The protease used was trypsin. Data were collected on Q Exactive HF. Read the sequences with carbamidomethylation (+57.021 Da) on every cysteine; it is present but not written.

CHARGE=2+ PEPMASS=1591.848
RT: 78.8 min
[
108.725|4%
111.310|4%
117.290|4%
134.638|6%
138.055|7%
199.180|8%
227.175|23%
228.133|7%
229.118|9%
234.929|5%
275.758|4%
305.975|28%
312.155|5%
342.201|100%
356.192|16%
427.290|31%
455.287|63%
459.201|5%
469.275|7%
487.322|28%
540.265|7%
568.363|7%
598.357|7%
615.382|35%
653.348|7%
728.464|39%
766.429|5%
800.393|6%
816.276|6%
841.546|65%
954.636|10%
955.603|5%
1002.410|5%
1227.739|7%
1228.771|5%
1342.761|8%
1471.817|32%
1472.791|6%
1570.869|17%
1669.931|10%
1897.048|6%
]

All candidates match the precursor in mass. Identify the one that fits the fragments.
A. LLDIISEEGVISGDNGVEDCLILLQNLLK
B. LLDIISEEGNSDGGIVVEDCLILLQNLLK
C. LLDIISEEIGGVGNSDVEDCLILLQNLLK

Choose B, LLDIISEEGNSDGGIVVEDCLILLQNLLK.

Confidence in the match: near certain, 99%
What each peak is:
mz,ion
199.180,a2
227.175,b2
228.133,internal-NL
229.118,internal-LD
342.201,b3
356.192,internal-LQN
427.290,a4
455.287,b4
469.275,internal-LLQN
487.322,y4
568.363,b5
598.357,y5-NH3
615.382,y5
728.464,y6
766.429,b7-H2O
841.546,y7
954.636,y8
1227.739,y10
1342.761,y11
1471.817,y12
1570.869,y13
1669.931,y14
1897.048,y17